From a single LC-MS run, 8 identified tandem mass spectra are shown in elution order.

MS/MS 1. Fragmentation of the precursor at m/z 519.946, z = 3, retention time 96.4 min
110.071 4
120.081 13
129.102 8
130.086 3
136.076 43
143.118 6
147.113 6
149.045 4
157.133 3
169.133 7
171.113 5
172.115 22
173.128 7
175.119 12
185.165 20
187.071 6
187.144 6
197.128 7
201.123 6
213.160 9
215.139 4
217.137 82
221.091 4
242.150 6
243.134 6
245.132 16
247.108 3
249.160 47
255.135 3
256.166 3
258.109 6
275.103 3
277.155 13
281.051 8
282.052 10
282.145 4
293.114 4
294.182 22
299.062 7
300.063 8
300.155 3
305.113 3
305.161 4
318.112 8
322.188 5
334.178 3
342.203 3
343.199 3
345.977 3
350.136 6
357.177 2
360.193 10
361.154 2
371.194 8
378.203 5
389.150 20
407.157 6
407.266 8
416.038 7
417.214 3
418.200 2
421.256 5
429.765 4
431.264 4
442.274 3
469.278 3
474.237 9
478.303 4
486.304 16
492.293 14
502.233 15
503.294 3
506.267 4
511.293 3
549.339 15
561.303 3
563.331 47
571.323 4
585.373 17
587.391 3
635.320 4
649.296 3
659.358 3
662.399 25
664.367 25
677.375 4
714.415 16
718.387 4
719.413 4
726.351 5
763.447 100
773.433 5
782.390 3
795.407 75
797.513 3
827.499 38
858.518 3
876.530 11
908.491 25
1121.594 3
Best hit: ALHAVGQVFEAM(ox)IR [very likely]
Monoisotopic mass: 1556.8133 Da; Source protein: Biotin-dependent acetyl-/propionyl-coenzyme A carboxylase beta6 subunit (accD6, P9WQH5); Species: Mycobacterium tuberculosis; Order not fixed by the main ion series: A1-H3, A4-V5, G6-Q7, E10-I13
Assigned peaks: imm. H = 110.071, imm. F = 120.081, a2 = 157.133, y1 = 175.119, y4-NH3++ = 245.132, b3 = 322.188, b5 = 492.293, y5-CH4SO = 571.323, y5 = 635.320, b7-H2O = 659.358, b7 = 677.375, y6-CH4SO = 718.387, y6 = 782.390
Probably mixed in: MLMDAAIFK [z=2] - y1 = 147.113, y2 = 294.182, y3 = 407.266, y4 = 478.303, y5 = 549.339, y6 = 664.367, y7 = 795.407, y8 = 908.491

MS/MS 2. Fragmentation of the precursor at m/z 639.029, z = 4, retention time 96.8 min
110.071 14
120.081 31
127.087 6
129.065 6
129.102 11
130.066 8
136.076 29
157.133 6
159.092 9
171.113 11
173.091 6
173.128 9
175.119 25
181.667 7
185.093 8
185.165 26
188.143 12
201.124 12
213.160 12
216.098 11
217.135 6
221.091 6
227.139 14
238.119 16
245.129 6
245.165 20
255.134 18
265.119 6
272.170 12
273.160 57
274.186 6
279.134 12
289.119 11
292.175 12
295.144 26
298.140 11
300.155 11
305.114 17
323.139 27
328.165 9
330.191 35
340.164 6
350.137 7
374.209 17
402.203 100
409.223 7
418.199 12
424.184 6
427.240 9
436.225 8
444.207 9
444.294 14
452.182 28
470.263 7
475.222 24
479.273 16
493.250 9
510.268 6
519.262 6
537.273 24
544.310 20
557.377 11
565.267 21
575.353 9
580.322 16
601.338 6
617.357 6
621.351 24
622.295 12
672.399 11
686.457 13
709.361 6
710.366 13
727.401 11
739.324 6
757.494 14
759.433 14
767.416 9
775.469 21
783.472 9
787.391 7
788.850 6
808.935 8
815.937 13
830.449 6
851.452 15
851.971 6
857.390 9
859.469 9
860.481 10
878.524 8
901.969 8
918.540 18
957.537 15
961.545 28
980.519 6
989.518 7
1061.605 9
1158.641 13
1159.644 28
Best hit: LSDFM(ox)TEHVFGAEADYDDYRR [very likely]
Monoisotopic mass: 2552.0914 Da; Source protein: Probable acyl-CoA dehydrogenase FadE2 (fadE2, P96831); Species: Mycobacterium tuberculosis; Order not fixed by the main ion series: L1-S2, D3-E7, F10-D15, Y16-R20
Assigned peaks: imm. H = 110.071, imm. F = 120.081, imm. Y = 136.076, a2 = 173.128, y1 = 175.119, b2 = 201.124, b3-H2O = 298.140, y6++ = 444.207, y12++ = 739.324, y13++ = 788.850, y14++ = 857.390

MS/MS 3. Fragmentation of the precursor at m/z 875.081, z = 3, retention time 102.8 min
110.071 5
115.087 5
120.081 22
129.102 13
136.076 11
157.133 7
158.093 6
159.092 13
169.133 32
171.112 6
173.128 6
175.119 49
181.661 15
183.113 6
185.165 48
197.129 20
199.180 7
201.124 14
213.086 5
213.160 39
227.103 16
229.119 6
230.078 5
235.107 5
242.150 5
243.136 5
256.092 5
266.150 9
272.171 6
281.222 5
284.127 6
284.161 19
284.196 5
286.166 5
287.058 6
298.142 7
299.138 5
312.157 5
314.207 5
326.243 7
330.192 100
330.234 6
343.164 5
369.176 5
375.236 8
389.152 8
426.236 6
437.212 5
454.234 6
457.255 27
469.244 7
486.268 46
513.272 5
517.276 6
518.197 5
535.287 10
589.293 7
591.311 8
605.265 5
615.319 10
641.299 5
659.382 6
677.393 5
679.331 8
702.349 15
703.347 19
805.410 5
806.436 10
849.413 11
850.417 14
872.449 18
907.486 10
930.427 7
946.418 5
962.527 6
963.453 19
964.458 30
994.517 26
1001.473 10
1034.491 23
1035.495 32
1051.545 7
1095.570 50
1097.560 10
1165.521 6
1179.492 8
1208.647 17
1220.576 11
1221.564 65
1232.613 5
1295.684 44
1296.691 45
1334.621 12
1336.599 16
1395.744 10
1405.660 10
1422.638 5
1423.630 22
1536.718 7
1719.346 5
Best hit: GGDFDLQLGTDVAIGYASHDTDTVR [very likely]
Monoisotopic mass: 2622.2198 Da; Source protein: Type 1 encapsulin shell protein (enc, I6WZG6); Species: Mycobacterium tuberculosis; Order not fixed by the main ion series: G1-D3, F4-L6, Q7-V12, G15-Y16, S18-D20, T21-D22, T23-V24
Assigned peaks: imm. H = 110.071, imm. F = 120.081, imm. Y = 136.076, y1-NH3 = 158.093, y1 = 175.119, b3 = 230.078, y3 = 375.236, y5 = 591.311, b6 = 605.265, y13++ = 703.347, y8 = 930.427, y9 = 1001.473, y11 = 1221.564, y12 = 1334.621, y13 = 1405.660
Probably mixed in: VLLSDWANFSEPVDR [z=2] - b2 = 213.160, b3 = 326.243, y4 = 486.268, y7 = 849.413, y8 = 963.453, y9 = 1034.491, y10 = 1220.576, y12 = 1422.638

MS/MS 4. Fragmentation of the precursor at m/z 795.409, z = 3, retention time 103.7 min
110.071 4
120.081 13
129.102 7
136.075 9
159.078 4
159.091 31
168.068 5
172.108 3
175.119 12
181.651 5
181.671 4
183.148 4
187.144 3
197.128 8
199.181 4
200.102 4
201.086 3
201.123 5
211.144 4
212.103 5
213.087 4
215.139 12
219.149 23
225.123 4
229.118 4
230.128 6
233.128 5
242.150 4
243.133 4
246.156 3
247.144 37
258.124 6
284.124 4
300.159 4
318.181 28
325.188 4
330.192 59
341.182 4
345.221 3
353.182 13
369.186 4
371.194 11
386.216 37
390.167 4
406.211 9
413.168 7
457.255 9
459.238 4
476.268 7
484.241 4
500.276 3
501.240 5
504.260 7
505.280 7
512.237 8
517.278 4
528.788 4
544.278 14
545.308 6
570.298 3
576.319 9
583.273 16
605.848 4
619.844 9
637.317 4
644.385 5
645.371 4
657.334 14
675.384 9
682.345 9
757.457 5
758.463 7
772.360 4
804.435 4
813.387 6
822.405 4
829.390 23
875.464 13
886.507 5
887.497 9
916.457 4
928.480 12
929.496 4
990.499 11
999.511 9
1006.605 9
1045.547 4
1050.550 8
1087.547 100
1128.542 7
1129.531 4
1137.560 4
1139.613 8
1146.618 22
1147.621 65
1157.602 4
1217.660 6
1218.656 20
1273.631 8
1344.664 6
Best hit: LPAVVGYEVAGTVEAVGDGVDPNR [very likely]
Monoisotopic mass: 2383.2020 Da; Source protein: Possible oxidoreductase FadB5 (fadB5, O07721); Species: Mycobacterium tuberculosis; Order not fixed by the main ion series: L1-P2, A3-T12, E14-V16, G19-V20, P22-N23
Assigned peaks: imm. Y = 136.075, y1 = 175.119, a2 = 183.148, b2 = 211.144, y3-NH3 = 369.186, y3 = 386.216, y4 = 501.240, y5-NH3 = 583.273, y6 = 657.334, y7 = 772.360, y8 = 829.390, y22++ = 1087.547, y11 = 1128.542, b12-H2O = 1139.613, b12 = 1157.602
Probably mixed in: VFAWPDAEVAVMGAK [z=2] - b2 = 247.144, b3 = 318.181, y4 = 406.211, b4 = 504.260, y5 = 505.280, y6 = 576.319, y7 = 675.384, y8 = 804.435, y9 = 875.464, y10 = 990.499, y12 = 1273.631, y13 = 1344.664

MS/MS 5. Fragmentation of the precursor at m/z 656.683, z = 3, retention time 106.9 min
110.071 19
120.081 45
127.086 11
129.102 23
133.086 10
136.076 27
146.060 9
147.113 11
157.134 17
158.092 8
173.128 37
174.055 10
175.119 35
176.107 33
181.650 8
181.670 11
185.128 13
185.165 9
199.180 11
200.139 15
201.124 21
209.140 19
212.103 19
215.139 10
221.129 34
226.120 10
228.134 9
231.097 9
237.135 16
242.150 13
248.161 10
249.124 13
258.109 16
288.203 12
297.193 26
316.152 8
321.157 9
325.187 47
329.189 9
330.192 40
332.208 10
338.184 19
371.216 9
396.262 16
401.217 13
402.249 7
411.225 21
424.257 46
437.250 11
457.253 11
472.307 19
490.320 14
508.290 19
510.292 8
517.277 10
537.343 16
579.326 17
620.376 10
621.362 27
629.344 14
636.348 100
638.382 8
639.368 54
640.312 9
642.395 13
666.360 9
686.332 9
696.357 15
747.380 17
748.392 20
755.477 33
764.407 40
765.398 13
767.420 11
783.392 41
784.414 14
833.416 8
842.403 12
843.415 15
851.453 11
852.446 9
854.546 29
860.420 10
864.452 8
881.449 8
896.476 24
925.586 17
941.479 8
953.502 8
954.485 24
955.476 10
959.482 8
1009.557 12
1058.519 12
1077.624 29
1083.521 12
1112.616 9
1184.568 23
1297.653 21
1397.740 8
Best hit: LAGVDGPYSVLLSADVYTK [near certain]
Monoisotopic mass: 1967.0252 Da; Source protein: Type 1 encapsulin shell protein (enc, I6WZG6); Species: Mycobacterium tuberculosis; Order not fixed by the main ion series: L1-A2, V4-S9, A14-D15
Assigned peaks: y1-H2O = 129.102, imm. Y = 136.076, y1 = 147.113, a2 = 157.134, b2 = 185.128, b3 = 242.150, y2 = 248.161, y3 = 411.225, y4 = 510.292, y6 = 696.357, y14-NH3++ = 748.392, y7 = 783.392, b9-H2O = 842.403, b9 = 860.420, y8 = 896.476, b10-H2O = 941.479, b10 = 959.482, y9 = 1009.557
Probably mixed in: AADMAVLSLLGPR [z=2] - y1 = 175.119, b3 = 258.109, y6 = 642.395, y7 = 755.477, y8 = 854.546, y9 = 925.586

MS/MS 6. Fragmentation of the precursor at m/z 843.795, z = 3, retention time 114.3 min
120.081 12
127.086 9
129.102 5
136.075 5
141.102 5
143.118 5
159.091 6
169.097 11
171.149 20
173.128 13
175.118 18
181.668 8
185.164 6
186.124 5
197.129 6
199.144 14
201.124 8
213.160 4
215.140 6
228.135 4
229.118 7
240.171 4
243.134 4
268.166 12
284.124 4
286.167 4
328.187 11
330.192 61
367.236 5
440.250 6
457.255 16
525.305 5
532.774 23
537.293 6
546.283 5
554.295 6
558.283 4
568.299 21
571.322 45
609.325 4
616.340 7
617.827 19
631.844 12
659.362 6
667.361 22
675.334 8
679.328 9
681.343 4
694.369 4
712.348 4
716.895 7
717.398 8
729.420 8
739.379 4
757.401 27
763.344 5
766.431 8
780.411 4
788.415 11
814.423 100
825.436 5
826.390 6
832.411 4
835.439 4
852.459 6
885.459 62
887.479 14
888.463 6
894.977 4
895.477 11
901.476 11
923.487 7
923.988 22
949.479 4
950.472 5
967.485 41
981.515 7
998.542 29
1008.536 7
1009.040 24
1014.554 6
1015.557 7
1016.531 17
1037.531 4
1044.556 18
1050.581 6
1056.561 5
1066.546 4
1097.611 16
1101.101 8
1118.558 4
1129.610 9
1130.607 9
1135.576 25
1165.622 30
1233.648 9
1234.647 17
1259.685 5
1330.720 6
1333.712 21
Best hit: VVPGTALQGNLDPAVVLAGWPAVER [very likely]
Monoisotopic mass: 2528.3751 Da; Source protein: Uroporphyrinogen decarboxylase (hemE, P9WFE1); Species: Mycobacterium tuberculosis; Order not fixed by the main ion series: P3-A6, L7-D12, P13-A14, P21-E24
Assigned peaks: imm. W = 159.091, a2 = 171.149, y1 = 175.118, b2 = 199.144, PAV internal = 268.166, DPA internal = 284.124, y5++ = 286.167, PAVV internal = 367.236, PGTAL internal = 440.250, b6 = 525.305, y5-NH3 = 554.295, y5 = 571.322, y6 = 757.401, y7 = 814.423, y8 = 885.459, y9-NH3 = 981.515, y9 = 998.542, y10 = 1097.611, b12 = 1165.622, b14 = 1333.712
Probably mixed in: VVELAGIGPGPHAAMILGDLGADVVR [z=3] - b3 = 328.187, y6 = 616.340, y9 = 901.476, y10 = 1014.554

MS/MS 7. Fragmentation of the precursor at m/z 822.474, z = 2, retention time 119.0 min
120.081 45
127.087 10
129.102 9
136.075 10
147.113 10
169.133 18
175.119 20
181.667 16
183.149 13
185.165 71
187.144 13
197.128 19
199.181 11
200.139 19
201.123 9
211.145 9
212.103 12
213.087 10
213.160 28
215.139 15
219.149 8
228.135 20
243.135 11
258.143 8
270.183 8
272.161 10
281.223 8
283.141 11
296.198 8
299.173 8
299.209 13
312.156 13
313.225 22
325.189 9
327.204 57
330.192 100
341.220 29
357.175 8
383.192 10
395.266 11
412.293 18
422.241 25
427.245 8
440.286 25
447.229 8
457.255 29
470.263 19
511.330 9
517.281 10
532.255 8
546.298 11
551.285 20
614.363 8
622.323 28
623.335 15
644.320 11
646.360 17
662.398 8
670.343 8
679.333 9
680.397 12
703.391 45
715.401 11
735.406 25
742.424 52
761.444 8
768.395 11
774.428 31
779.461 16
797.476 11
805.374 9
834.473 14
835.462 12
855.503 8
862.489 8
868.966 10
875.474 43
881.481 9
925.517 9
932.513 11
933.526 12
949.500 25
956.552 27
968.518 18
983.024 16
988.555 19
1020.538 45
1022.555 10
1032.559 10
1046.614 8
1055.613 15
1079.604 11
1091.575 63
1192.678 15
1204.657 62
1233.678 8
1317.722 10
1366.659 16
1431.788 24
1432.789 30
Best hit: VIGGILAADVLAEFQK [near certain]
Monoisotopic mass: 1642.9294 Da; Source protein: ABC-type quaternary amine transporter (proV, O69724); Species: Mycobacterium tuberculosis; Order not fixed by the main ion series: V1-I2, F14-Q15
Assigned peaks: imm. F = 120.081, y1-H2O = 129.102, y1 = 147.113, a2 = 185.165, b2 = 213.160, IGG internal = 228.135, y2-NH3 = 258.143, b3 = 270.183, a4 = 299.209, b4 = 327.204, IGGI internal = 341.220, AADV internal = 357.175, a5 = 412.293, y3 = 422.241, b5 = 440.286, y10++ = 546.298, y4 = 551.285, y5 = 622.323, y6 = 735.406, y7 = 834.473, y8 = 949.500, y9 = 1020.538, y10 = 1091.575, y11 = 1204.657, y14 = 1431.788, y14 isotope = 1432.789
Probably mixed in: LPEPLAM(ox)LSPDEGLLTAGWATLR [z=3] - y1 = 175.119, b2 = 211.145, y6 = 703.391, b7 = 768.395, y7 = 774.428, y8 = 875.474, b8 = 881.481, b9 = 968.518, y9 = 988.555, b13 = 1366.659

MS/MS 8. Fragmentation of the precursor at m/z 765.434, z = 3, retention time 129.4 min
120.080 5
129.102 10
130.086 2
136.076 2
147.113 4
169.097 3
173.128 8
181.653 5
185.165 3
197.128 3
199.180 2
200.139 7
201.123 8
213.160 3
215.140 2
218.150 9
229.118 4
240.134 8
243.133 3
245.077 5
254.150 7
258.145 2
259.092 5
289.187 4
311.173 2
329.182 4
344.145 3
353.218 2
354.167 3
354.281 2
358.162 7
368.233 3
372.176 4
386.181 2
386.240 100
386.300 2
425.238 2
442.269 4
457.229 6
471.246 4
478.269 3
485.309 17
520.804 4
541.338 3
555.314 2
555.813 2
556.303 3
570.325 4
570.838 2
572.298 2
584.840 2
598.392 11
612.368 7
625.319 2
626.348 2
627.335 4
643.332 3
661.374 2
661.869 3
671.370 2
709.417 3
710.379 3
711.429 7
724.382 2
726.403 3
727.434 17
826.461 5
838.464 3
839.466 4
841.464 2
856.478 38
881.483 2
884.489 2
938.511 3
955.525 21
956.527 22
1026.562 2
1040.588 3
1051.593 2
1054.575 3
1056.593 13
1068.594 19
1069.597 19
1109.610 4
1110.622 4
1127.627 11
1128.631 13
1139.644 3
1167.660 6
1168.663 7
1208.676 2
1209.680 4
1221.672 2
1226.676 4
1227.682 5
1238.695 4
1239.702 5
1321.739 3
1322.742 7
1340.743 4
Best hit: AKEIGLVDELVATVEELVPAAK [near certain]
Monoisotopic mass: 2293.2781 Da; Source protein: Probable fatty oxidation protein FadB (fadB, O53872); Species: Mycobacterium tuberculosis; Order not fixed by the main ion series: A1-K2, G5-L6, E9-L10
Assigned peaks: y1-H2O = 129.102, y1-NH3 = 130.086, y1 = 147.113, PA internal = 169.097, LV-CO internal = 185.165, VP internal = 197.128, b2 = 200.139, y2-NH3 = 201.123, LV internal = 213.160, EI-CO internal = 215.140, y2 = 218.150, VE internal = 229.118, PAA internal = 240.134, EI internal = 243.133, DE internal = 245.077, KE internal = 258.145, EE internal = 259.092, y3 = 289.187, b3-H2O = 311.173, b3 = 329.182, VDE internal = 344.145, EEL-H2O internal = 354.167, DEL internal = 358.162, EEL internal = 372.176, y4 = 386.240, b4-NH3 = 425.238, b4 = 442.269, LVDE internal = 457.229, VEEL internal = 471.246, y9++ = 478.269, y5 = 485.309, y11-H2O++ = 555.314, y11-NH3++ = 555.813, y6 = 598.392, b6 = 612.368, b13-H2O++ = 661.374, b13-NH3++ = 661.869, y7-H2O = 709.417, b7 = 711.429, y14-NH3++ = 726.403, y7 = 727.434, b8 = 826.461, y8-H2O = 838.464, y8 = 856.478, y9-NH3 = 938.511, y10 = 1056.593, b10 = 1068.594, b10 isotope = 1069.597, y11-H2O = 1109.610, y11-H2O isotope = 1110.622, y11 = 1127.627, y11 isotope = 1128.631, b11 = 1167.660, b11 isotope = 1168.663, y12-H2O = 1208.676, y12-NH3 = 1209.680, b12-NH3 = 1221.672, b12 = 1238.695, b12 isotope = 1239.702, b13-H2O = 1321.739

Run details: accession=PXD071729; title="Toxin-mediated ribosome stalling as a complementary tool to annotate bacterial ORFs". Source species: Mycobacterium tuberculosis H37Rv. Enzyme used for proteolysis: trypsin. Spectra were acquired on Orbitrap Eclipse.